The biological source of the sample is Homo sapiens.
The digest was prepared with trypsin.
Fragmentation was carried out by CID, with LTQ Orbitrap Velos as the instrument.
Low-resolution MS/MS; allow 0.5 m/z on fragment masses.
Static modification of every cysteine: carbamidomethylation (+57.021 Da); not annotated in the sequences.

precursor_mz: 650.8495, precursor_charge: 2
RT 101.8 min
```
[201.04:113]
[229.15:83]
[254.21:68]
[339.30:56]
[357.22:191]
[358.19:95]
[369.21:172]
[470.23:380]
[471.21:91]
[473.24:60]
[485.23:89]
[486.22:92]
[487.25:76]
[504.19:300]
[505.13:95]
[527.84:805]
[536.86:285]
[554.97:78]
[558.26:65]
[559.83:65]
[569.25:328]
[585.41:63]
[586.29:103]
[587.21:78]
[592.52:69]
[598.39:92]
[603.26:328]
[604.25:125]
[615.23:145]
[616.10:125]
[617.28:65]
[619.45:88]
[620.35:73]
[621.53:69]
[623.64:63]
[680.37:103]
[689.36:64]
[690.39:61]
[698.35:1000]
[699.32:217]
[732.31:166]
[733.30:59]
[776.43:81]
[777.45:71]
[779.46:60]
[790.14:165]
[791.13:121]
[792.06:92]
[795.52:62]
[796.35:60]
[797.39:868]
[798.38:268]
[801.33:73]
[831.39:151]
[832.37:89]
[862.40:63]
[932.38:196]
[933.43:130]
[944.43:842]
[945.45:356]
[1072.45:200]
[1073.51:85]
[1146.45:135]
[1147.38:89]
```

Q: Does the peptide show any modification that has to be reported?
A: Yes, it is modified: a heavy SILAC label on K11.

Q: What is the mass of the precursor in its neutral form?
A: Applying (m/z − 1.00728) × 2 yields 1299.684 Da.

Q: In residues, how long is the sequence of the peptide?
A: The peptide has 11 residues.

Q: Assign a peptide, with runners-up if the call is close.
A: DLQFVEVTDVK(+8) (very high, 99%)

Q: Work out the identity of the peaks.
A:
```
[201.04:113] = a2
[229.15:83] = b2
[254.21:68] = y2
[339.30:56] = unknown
[357.22:191] = b3
[358.19:95] = unknown
[369.21:172] = y3
[470.23:380] = y4
[471.21:91] = y4+i
[473.24:60] = unknown
[485.23:89] = unknown
[486.22:92] = b4-H2O
[487.25:76] = unknown
[504.19:300] = b4
[505.13:95] = b4+i
[527.84:805] = y9-H2O(2+)
[536.86:285] = y9(2+)
[554.97:78] = unknown
[558.26:65] = unknown
[559.83:65] = unknown
[569.25:328] = y5
[585.41:63] = unknown
[586.29:103] = b5-NH3
[587.21:78] = unknown
[592.52:69] = unknown
[598.39:92] = unknown
[603.26:328] = b5
[604.25:125] = b5+i
[615.23:145] = unknown
[616.10:125] = unknown
[617.28:65] = unknown
[619.45:88] = unknown
[620.35:73] = unknown
[621.53:69] = unknown
[623.64:63] = unknown
[680.37:103] = y6-H2O
[689.36:64] = unknown
[690.39:61] = unknown
[698.35:1000] = y6
[699.32:217] = y6+i
[732.31:166] = b6
[733.30:59] = b6+i
[776.43:81] = unknown
[777.45:71] = unknown
[779.46:60] = y7-H2O
[790.14:165] = unknown
[791.13:121] = unknown
[792.06:92] = unknown
[795.52:62] = unknown
[796.35:60] = unknown
[797.39:868] = y7
[798.38:268] = y7+i
[801.33:73] = unknown
[831.39:151] = b7
[832.37:89] = b7+i
[862.40:63] = unknown
[932.38:196] = b8
[933.43:130] = b8+i
[944.43:842] = y8
[945.45:356] = y8+i
[1072.45:200] = y9
[1073.51:85] = y9+i
[1146.45:135] = b10
[1147.38:89] = b10+i
```

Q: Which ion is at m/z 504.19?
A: The ion observed at m/z 504.19 is b4. It represents the first 4 residues (DLQF), charge 1+.

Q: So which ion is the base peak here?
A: The ion observed at m/z 698.35 is y6. It represents the last 6 residues (EVTDVK), charge 1+.